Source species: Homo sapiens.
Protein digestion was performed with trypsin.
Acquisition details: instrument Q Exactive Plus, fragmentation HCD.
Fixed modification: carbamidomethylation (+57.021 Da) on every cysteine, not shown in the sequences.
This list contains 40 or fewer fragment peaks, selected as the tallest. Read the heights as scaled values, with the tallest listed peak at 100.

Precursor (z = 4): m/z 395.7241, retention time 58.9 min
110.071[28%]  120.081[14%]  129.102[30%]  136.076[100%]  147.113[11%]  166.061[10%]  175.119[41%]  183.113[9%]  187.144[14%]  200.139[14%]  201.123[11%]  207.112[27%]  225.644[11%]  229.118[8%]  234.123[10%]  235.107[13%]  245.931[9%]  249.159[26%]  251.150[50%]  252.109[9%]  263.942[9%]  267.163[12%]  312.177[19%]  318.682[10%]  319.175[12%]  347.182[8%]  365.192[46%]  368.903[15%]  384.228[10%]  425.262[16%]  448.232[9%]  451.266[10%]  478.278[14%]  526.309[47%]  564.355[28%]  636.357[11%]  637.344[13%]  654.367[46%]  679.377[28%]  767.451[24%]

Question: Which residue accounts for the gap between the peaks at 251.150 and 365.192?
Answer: The interval measures 114.042 and matches asparagine (N), residue mass 114.043.

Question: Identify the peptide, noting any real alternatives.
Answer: IHNLTAYLQTLHR, near certain

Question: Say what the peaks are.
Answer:
* 110.071 = imm. H
* 136.076 = imm. Y
* 175.119 = y1
* 207.112 = int. AY-CO
* 235.107 = int. AY
* 251.150 = b2
* 252.109 = int. HN
* 312.177 = y2
* 318.682 = y5-H2O^2
* 319.175 = y5-NH3^2
* 347.182 = b3-H2O
* 365.192 = b3
* 384.228 = y6^2
* 425.262 = y3
* 478.278 = b4
* 526.309 = y4
* 636.357 = y5-H2O
* 637.344 = y5-NH3
* 654.367 = y5
* 767.451 = y6

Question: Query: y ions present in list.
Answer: y1, y2, y3, y4, y5 and y6.

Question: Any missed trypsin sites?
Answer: None.

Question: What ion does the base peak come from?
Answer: The peak at m/z 136.076 is assigned to imm. Y, which represents the immonium ion of tyrosine.

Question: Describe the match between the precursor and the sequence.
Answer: The calculated m/z equals 395.7230; accordingly, the error equals +2.7 ppm.